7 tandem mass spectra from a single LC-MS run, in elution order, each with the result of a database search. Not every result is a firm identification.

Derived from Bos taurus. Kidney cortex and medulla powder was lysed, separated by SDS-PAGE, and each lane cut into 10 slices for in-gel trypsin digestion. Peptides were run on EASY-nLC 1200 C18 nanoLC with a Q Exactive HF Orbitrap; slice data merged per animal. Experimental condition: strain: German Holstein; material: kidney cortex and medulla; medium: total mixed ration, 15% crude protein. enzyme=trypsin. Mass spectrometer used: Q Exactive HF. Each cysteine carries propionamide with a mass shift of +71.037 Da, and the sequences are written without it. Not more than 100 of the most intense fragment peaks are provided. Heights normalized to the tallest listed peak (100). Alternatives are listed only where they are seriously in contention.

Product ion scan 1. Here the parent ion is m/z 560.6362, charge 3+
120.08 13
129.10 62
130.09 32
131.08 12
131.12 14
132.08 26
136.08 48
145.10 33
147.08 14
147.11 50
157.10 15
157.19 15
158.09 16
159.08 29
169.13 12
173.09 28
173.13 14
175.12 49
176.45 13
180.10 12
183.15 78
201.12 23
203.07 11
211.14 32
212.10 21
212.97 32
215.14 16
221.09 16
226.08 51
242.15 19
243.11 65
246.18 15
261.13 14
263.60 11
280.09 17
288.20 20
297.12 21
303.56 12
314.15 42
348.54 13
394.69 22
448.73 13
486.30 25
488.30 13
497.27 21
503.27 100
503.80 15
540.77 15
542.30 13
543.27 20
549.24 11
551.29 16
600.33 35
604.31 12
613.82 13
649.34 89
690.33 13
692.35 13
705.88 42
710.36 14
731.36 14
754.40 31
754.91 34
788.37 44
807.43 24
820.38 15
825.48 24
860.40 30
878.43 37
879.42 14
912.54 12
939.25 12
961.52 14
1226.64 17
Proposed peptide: ATPLANEASPKPEQVK - very high, 99%
PTMs: none; Precursor mass error: -1.3 ppm; Cleavages seen: 9 of 15; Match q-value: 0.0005; Protein match: Solute carrier family 7 member 7 (SLC7A7, A0A3Q1LXY7); Neutral mass: 1678.887 Da
Labelled peaks:
* 129.10 = y1-H2O
* 130.09 = y1-NH3
* 145.10 = a2
* 147.11 = y1
* 173.09 = b2
* 242.15 = a3
* 246.18 = y2
* 503.27 = y4
* 551.29 = b6-NH3
* 600.33 = y5
* 613.82 = y11++
* 649.34 = y12++
* 705.88 = y13++
* 754.40 = y14++
* 825.48 = y7
* 1226.64 = y11

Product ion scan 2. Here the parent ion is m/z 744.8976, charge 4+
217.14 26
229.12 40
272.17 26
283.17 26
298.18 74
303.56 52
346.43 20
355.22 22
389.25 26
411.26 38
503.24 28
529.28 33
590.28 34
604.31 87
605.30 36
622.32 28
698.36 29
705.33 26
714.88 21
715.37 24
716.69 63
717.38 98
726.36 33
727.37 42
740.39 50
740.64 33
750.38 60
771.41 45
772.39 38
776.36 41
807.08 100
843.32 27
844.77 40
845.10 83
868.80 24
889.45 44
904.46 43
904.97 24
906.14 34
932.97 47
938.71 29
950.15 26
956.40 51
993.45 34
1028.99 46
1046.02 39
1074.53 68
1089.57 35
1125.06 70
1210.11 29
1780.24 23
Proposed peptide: KMLALGITGPEGHELSRPEAVEAEATLR as its M+1 isotope - high, 90%
PTMs: none; Cleavages seen: 10 of 27; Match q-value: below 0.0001; Protein match: Dihydropyrimidinase (DPYS, E1BFN6); Neutral mass: 2975.561 Da (M+1 peak)
Labelled peaks:
* 389.25 = y3
* 622.32 = y17+++
* 714.88 = y13++
* 716.69 = y20+++
* 740.39 = precursor-NH3++++
* 740.64 = precursor-NH3++++ M+1
* 750.38 = y21+++
* 771.41 = y14++
* 807.08 = y23+++
* 844.77 = y24+++
* 845.10 = y24+++ M+1
* 906.14 = y26+++
* 932.97 = y17++
* 1046.02 = y19++
* 1074.53 = y20++
* 1125.06 = y21++
* 1210.11 = y23++

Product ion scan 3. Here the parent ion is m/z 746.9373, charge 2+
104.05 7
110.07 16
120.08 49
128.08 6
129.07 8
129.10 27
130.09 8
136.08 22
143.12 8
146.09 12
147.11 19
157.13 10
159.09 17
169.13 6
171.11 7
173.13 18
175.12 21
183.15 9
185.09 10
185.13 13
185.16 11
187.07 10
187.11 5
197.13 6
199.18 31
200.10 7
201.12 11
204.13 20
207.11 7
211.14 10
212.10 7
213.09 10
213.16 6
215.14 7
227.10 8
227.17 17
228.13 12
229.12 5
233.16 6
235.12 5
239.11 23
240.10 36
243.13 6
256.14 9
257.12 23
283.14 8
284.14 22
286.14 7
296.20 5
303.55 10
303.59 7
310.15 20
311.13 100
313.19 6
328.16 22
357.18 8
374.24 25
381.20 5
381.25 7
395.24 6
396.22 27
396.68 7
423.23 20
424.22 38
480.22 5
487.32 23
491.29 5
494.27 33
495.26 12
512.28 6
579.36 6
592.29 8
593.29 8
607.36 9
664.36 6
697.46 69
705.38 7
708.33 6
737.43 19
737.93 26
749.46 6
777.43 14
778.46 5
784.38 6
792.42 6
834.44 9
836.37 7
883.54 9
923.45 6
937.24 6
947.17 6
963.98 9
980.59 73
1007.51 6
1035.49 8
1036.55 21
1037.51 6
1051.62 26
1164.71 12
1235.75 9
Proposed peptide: QQALAPWPIIGLGK as its M+1 isotope - very high, 99%
PTMs: none; Cleavages seen: 10 of 13; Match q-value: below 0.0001; Protein match: Transmembrane protein 245 (TMEM245, E1BD52); Neutral mass: 1491.860 Da (M+1 peak)
Labelled peaks:
* 129.10 = y1-H2O
* 130.09 = y1-NH3
* 143.12 = int(IG-CO)
* 147.11 = y1
* 157.13 = int(AL-CO)
* 159.09 = imm W
* 171.11 = int(IG)
* 183.15 = int(PI-CO)
* 185.13 = int(AL)
* 187.11 = y2-NH3
* 199.18 = int(II-CO)
* 200.10 = int(QA)
* 204.13 = y2
* 211.14 = int(PI)
* 227.17 = int(II)
* 228.13 = int(GLG)
* 239.11 = b2-H2O
* 240.10 = b2-NH3
* 256.14 = int(PW-CO)
* 257.12 = b2
* 284.14 = int(PW)
* 310.15 = b3-H2O
* 311.13 = b3-NH3
* 313.19 = int(QAL)
* 328.16 = b3
* 374.24 = y4
* 381.25 = int(PIIG)
* 423.23 = b4-H2O
* 424.22 = b4-NH3
* 487.32 = y5
* 494.27 = b5-H2O
* 495.26 = b5-NH3
* 512.28 = b5
* 607.36 = int(PWPII)
* 697.46 = y7
* 737.43 = precursor-H2O++
* 737.93 = precursor-NH3++
* 883.54 = y8
* 980.59 = y9
* 1051.62 = y10
* 1164.71 = y11
* 1235.75 = y12

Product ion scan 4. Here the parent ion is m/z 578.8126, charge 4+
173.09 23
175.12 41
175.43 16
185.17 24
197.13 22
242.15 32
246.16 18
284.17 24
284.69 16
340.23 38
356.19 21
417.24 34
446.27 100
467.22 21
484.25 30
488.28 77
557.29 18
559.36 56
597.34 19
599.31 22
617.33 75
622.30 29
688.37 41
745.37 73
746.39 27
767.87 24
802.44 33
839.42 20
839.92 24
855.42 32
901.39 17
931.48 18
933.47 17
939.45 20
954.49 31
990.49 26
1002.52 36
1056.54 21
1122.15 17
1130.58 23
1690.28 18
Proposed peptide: LQGGQIEEVILQAENELSLAR as its M+2 isotope - very high, 99%
PTMs: none; Cleavages seen: 14 of 20; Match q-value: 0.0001; Protein match: NADH dehydrogenase [ubiquinone] 1 alpha subcomplex subunit 5 (NDUFA5, P23935); Neutral mass: 2311.221 Da (M+2 peak)
Labelled peaks:
* 175.12 = y1
* 242.15 = b2
* 246.16 = y2
* 356.19 = b4
* 446.27 = y4
* 467.22 = b5-NH3
* 484.25 = b5
* 557.29 = y10-NH3++
* 559.36 = y5
* 597.34 = b6
* 802.44 = y7
* 855.42 = b8
* 931.48 = y8
* 954.49 = b9
* 1002.52 = y9
* 1130.58 = y10

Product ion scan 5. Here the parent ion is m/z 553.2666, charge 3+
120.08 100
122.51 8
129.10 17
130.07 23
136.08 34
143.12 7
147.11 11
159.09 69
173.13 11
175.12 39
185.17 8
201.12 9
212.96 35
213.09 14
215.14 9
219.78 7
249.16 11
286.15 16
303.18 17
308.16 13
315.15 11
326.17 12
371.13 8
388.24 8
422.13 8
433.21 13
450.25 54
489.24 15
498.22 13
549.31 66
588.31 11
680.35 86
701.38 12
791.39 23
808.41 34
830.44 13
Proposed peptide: ETIGDFWQMVFQR as its M+1 isotope - very high, 99%
PTMs: none; Cleavages seen: 6 of 12; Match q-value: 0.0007; Protein match: Receptor-type tyrosine-protein phosphatase C (PTPRC, A0AAA9S9Q3); Neutral mass: 1656.778 Da (M+1 peak)
Labelled peaks:
* 120.08 = imm F
* 159.09 = imm W
* 175.12 = y1
* 213.09 = b2-H2O
* 303.18 = y2
* 315.15 = int(WQ)
* 326.17 = b3-H2O
* 433.21 = y3-NH3
* 450.25 = y3
* 489.24 = y7-NH3++
* 498.22 = b5-H2O
* 549.31 = y4
* 680.35 = y5
* 791.39 = y6-NH3
* 808.41 = y6

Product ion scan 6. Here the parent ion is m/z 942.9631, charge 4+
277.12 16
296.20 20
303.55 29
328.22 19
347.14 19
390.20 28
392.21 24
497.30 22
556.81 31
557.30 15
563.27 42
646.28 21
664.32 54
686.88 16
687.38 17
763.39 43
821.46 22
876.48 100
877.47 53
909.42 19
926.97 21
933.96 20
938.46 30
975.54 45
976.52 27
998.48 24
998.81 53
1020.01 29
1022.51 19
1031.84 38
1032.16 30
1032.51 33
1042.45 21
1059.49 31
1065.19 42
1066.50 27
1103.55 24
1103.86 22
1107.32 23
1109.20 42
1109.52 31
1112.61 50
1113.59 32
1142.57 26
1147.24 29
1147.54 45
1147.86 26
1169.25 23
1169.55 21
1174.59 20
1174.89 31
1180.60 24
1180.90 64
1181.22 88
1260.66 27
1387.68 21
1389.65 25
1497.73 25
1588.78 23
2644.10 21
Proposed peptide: LLTN[Deamidated]MTVTNDHQDMLSSYITDLFHVLVTGNGSTK as its M+2 isotope - very low, 30%; or LLTNMTVTN[Deamidated]DHQDMLSSYITDLFHVLVTGNGSTK as its M+2 isotope - very low, 25%; or LLTNMTVTNDHQDMLSSYITDLFHVLVTGNGSTK as its M+3 isotope - very low, 15%; or LLTNMTVTNDHQ[Deamidated]DMLSSYITDLFHVLVTGNGSTK as its M+2 isotope - very low, 15%
Protein match: Armadillo repeat containing 10 (ARMC10, A0ABI0NM64); Neutral mass: 3767.823 Da (M+2 peak)
Labelled peaks (first sequence):
* 328.22 = b3
* 392.21 = y4
* 556.81 = y11++
* 563.27 = y6
* 664.32 = y7
* 686.88 = y13++
* 687.38 = y13++ M+1
* 763.39 = y8
* 876.48 = y9
* 975.54 = y10
* 976.52 = y18++
* 998.48 = y27+++
* 998.81 = y27+++ M+1
* 1020.01 = y19++
* 1065.19 = y29+++
* 1112.61 = y11
* 1180.90 = y32+++
* 1389.65 = y25++
* 1588.78 = y29-NH3++

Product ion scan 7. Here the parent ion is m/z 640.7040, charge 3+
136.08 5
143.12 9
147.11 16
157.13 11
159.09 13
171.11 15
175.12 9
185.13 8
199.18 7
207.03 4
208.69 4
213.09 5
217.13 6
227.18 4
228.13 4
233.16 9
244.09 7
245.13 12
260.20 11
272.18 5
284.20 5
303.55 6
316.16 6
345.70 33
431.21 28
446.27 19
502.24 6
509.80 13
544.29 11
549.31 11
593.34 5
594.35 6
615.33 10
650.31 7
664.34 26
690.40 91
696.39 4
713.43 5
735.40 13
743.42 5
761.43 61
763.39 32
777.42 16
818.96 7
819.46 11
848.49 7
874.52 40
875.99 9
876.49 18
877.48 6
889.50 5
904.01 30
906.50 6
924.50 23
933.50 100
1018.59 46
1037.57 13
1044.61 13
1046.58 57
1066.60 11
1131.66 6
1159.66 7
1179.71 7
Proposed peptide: IGLNETLLGIIAPFWLK with a sodium ion in place of a proton (+21.982 Da); the site is not settled - high, 90%
Neutral mass: 1919.090 Da
Labelled peaks:
* 143.12 = a2
* 147.11 = y1
* 157.13 = int(IA-CO)
* 159.09 = imm W
* 171.11 = b2
* 185.13 = int(IA)
* 199.18 = int(LL-CO)
* 217.13 = int(PF-CO)
* 227.18 = int(LL)
* 228.13 = int(LN)
* 245.13 = int(PF)
* 260.20 = y2
* 284.20 = b3
* 316.16 = int(APF)
* 345.70 = y5++
* 431.21 = int(PFW)
* 446.27 = y3
* 544.29 = int(PFWL)
* 593.34 = y4
* 650.31 = b6
* 690.40 = y5
* 735.40 = a7
* 761.43 = y6
* 763.39 = b7
* 818.96 = y14++
* 819.46 = y14++ M+1
* 874.52 = y7
* 904.01 = y16++
* 933.50 = b9
* 1018.59 = a10
* 1044.61 = y9
* 1046.58 = b10
* 1159.66 = b11